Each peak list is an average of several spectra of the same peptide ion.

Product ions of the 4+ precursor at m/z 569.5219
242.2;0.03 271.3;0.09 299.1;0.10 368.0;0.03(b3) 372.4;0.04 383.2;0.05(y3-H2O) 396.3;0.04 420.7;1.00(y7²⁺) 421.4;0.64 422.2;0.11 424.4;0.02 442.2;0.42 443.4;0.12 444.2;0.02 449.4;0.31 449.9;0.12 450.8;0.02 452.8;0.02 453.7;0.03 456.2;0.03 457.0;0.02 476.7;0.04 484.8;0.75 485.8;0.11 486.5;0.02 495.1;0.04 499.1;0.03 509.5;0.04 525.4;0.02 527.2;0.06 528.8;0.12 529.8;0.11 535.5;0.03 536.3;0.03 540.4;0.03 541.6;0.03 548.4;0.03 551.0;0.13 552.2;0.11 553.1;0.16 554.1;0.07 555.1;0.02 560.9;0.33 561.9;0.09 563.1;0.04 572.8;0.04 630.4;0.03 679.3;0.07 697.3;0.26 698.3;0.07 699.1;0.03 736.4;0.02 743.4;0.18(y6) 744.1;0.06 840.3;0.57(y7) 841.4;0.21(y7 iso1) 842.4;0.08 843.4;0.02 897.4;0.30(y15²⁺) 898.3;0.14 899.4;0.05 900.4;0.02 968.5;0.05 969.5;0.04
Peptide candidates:
  HETDM(ox)FNQSTVEPVDQLLR, probability 90%
Modifications: oxidation on M5
Molecular formula: C96H151N27O35S
Calculated mass: 2274.0587 Da
Bonds covered: 4 of 18
Protein match: Growth arrest-specific protein 7 (Gas7, O55148)
Position in protein: 377-395
Order taken from the database: H1-T3, M5-E12, V14-R19

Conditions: Sampled organism(s): Rattus norvegicus. Fragmentation method: CID. The fragment scans are low resolution (about ±0.5 m/z).